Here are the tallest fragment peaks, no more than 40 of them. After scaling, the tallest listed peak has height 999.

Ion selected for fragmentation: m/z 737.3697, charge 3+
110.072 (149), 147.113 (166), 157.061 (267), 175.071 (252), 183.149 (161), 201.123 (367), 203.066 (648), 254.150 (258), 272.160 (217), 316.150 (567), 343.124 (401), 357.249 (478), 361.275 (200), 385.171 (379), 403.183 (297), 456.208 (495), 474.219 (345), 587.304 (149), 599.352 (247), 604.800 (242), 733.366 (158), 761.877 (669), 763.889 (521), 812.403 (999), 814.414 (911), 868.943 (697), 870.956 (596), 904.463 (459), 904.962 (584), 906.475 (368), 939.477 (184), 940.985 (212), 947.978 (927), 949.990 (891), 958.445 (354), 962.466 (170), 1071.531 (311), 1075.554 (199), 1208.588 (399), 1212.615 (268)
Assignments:
y1 +K	147.113
y3 +PI	357.249
y5 +QN	599.352
y8 +DED	958.445
y9 +L	1071.531
y10 +H	1208.588
y10 2+	604.800
y13 2+ +GTV	733.366
y14 2+ +G	761.877
y15 2+ +T	812.403
y16 2+ +L	868.943
y17 2+ +A	904.463
y18 2+ +S	947.978
b2 +SD	203.066
b3 +I	316.150
b4 +S	403.183
b5 +A	474.219
b6 +L	587.304
b4-H2O	385.171
b5-H2O	456.208
a2	175.071
internal IS	201.123
internal ISA-H2O	254.150
internal ISA	272.160
Imm-H	110.072
y17 2+ M+1	904.962
Best hit: SDISALTGGTVHLDEDQNPIK
How sure: 99%
Theoretical neutral mass: 2209.0863 Da
Bonds covered: 13 of 20
Organism: Homo sapiens
Residues the ladder does not order: S1-D2, G9-V11, D14-D16, Q17-N18, P19-I20

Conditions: Sample from Homo sapiens. The sample: extract: whole proteome; method: triplex SILAC (light/medium/heavy), basic reversed-phase fractionation, Q Exactive; silac mix: light DMSO, medium lenalidomide 1 uM, heavy lenalidomide 10 uM; fraction: 02. Dissociation method: HCD.